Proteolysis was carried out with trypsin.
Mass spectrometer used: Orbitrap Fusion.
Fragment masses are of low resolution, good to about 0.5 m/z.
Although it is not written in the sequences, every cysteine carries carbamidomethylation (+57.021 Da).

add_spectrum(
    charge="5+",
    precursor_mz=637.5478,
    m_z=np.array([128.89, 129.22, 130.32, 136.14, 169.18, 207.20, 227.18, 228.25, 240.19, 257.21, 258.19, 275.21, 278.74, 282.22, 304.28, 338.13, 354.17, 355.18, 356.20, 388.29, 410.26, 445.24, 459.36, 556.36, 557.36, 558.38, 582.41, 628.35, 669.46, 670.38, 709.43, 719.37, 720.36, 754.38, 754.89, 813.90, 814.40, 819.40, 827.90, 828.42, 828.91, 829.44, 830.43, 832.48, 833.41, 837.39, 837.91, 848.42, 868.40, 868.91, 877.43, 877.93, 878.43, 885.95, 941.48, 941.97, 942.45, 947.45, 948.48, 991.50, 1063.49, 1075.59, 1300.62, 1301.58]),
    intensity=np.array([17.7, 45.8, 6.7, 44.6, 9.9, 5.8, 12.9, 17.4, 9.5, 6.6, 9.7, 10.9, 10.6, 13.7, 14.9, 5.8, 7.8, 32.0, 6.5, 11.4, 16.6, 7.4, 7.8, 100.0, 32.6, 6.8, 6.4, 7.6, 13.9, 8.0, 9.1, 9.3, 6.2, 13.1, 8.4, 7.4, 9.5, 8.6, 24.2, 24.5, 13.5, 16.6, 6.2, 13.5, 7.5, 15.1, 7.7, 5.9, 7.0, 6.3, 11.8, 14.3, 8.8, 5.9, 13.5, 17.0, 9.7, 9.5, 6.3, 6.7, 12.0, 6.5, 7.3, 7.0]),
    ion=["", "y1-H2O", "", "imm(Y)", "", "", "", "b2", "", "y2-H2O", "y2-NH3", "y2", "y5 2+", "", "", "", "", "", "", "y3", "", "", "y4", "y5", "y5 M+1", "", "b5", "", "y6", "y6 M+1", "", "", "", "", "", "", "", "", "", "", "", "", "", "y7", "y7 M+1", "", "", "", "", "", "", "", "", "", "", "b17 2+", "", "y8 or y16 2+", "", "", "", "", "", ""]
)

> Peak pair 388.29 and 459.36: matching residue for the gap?
The gap is 71.07, which matches alanine (A), residue mass 71.04.

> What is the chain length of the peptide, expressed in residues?
28 residues long.

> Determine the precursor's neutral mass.
Computed: 3182.703 Da. Method: (m/z − 1.00728) × 5.

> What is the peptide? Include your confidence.
1. VKPEKPPAVESKPFAEFVQQDYLPALQK: high

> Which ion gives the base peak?
m/z: 556.36 | Ion: y5 | Description: the last 5 residues (PALQK), charge 1+